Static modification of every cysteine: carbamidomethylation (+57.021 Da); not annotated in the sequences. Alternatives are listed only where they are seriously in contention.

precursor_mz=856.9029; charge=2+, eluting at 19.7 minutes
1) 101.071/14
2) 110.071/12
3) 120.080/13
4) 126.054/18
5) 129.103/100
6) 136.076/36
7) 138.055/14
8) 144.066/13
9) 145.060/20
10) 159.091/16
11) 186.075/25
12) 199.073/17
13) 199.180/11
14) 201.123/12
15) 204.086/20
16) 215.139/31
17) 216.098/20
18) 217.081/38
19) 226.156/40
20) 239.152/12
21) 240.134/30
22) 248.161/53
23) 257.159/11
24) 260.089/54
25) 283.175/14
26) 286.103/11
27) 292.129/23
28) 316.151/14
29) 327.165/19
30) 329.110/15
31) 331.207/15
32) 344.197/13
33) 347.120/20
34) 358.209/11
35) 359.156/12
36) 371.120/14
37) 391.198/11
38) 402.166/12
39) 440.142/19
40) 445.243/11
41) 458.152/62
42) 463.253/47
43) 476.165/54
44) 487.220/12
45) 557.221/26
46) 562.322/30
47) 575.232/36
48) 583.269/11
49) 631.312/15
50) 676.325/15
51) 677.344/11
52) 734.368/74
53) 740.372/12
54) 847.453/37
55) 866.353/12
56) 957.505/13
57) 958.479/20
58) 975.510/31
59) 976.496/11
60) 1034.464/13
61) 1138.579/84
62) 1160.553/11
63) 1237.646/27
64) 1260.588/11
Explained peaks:
m/z 248.161: y2+
m/z 463.253: y4+
m/z 562.322: y5+
m/z 677.344: y6+
m/z 734.368: y7+
m/z 847.453: y8+
m/z 975.510: y9+
m/z 1138.579: y10+
m/z 1237.646: y11+
m/z 145.060: b2+
m/z 260.089: b3+
m/z 347.120: b4+
m/z 476.165: b5+
m/z 575.232: b6+
m/z 866.353: b8+
m/z 358.209: y3-H2O+
m/z 445.243: y4-H2O+
m/z 957.505: y9-H2O+
m/z 958.479: y9-NH3+
m/z 329.110: b4-H2O+
m/z 458.152: b5-H2O+
m/z 557.221: b6-H2O+
m/z 199.073: int(SE-H2O)
m/z 216.098: int(SQ)
m/z 217.081: int(SE)
m/z 292.129: int(YQ)
m/z 316.151: int(SEV)
m/z 359.156: int(GDVS)
m/z 391.198: int(VYQ)
m/z 101.071: imm(Q)
m/z 136.076: imm(Y)
Sequences that fit: {"SGDSEVYQLGDVSQKT": 0.99}
Elemental formula: C71H113N19O30 | Theoretical neutral mass: 1711.7901 Da | Precursor error: +0.7 ppm | Intensity explained: 61% | Bonds covered: 12 of 15 | Organism: Homo sapiens | Measured neutral mass: 1711.791 Da | Termini: one end was not made by the enzyme

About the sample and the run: Sample: Homo sapiens. The study assesses protamine isoforms and post-translational modifications in human sperm to find how they differ in infertile men with reduced sperm motility or low sperm count. Sperm from fertile normozoospermic men, infertile asthenozoospermic men and infertile oligoasthenoteratozoospermic men were analysed by top-down and bottom-up LC-MS. These bottom-up runs digest gel-isolated protamine bands with trypsin, chymotrypsin or elastase. Hypotonic sperm lysis, reduction/alkylation, HCl acid extraction and TCA precipitation of protamines; SDS-PAGE protamine 1/2 bands digested with trypsin, chymotrypsin or elastase; nanoLC C18 30 min gradient, Orbitrap Fusion Lumos data-dependent MS/MS. Experimental condition: material: sperm; extract: acid-extracted protamines, gel bands of protamine 1 and 2. Cleaved with trypsin. The spectra were recorded on Orbitrap Fusion Lumos.